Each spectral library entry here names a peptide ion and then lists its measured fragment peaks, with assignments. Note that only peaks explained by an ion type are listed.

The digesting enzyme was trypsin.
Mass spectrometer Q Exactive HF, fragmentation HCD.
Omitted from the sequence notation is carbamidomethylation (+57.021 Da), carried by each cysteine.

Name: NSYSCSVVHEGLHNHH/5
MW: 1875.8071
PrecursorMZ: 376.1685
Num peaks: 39
133.043 22 immonium C(cam)
136.076 72 immonium Y
156.077 100 y1
159.113 72 internal-SV-CO
174.088 11 a2
187.108 21 internal-SV
202.083 17 b2
209.141 6 internal-VH-CO
223.108 26 internal-SY-CO
233.092 9 internal-SY-H2O
237.135 26 internal-VH
239.115 6 internal-HE-CO
251.103 10 internal-SY
252.110 17 internal-HN
267.109 14 internal-HE
272.623 8 y4^2+
275.126 12 y2-H2O
293.137 7 y2
327.487 22 y8^3+
347.136 13 b3-H2O
348.118 9 b3-NH3
360.510 20 y9^3+
365.146 30 b3
390.152 6 y3-NH3
407.181 12 y3
413.191 11 y7-H2O^2+
422.198 15 y7^2+
422.542 6 y11^3+
434.166 7 b4-H2O
437.215 8 internal-HEGL
452.178 10 b4
482.216 10 y8-NH3^2+
490.727 43 y8^2+
531.752 7 y9-NH3^2+
540.262 24 y9^2+
544.239 9 y4
714.345 15 y6
825.376 13 y7-H2O
843.388 16 y7
Reliability: 99%

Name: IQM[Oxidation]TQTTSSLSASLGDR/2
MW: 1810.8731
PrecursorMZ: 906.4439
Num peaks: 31
173.129 14 internal-SL-CO
175.119 49 y1
189.088 10 internal-TS
201.124 20 internal-SL
212.103 17 internal-TQ-H2O
225.124 15 b2-NH3
230.114 30 internal-TQ
242.150 82 b2
249.091 19 internal-M[Oxidation]T
325.188 13 b3-CH4SO
329.181 10 internal-ASLG
347.169 27 y3
359.139 11 internal-QM[Oxidation]T-H2O
377.149 20 internal-QM[Oxidation]T
389.189 25 b3
460.253 17 y4
490.233 12 b4
547.285 37 y5
618.320 29 y6
705.355 61 y7
818.444 29 y8
840.896 14 y16-H2O^2+
992.502 73 y10
1093.549 78 y11
1194.598 100 y12
1304.645 11 y13-H2O
1305.642 14 y13-NH3
1322.664 32 y13
1423.704 46 y14
1506.736 15 y15-CH4SO
1570.743 12 y15
Reliability: 99%

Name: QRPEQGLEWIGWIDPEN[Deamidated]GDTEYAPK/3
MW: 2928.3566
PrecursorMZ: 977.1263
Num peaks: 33
227.104 27 internal-PE
244.109 43 internal-GW
244.166 39 y2
268.140 13 b2-NH3
285.167 15 b2
315.204 11 y3
342.131 14 internal-DPE
357.191 11 internal-WIG
469.741 18 b8^2+
478.268 13 y4
514.178 9 internal-PEN[Deamidated]GD
562.779 25 b9^2+
611.266 37 y11^2+
619.320 15 b10^2+
639.322 18 b5
647.832 33 b11^2+
708.359 13 y6
740.876 11 b12^2+
805.364 21 y7-H2O
809.427 18 b7
880.398 28 y8
921.447 17 b8-NH3
938.470 74 b8
995.437 51 y9
1107.516 14 b9-NH3
1124.540 41 b9
1209.635 15 a10
1221.535 100 y11
1237.623 24 b10
1277.624 16 b11-NH3
1294.661 43 b11
1336.558 35 y12
1449.641 11 y13
Reliability: 99%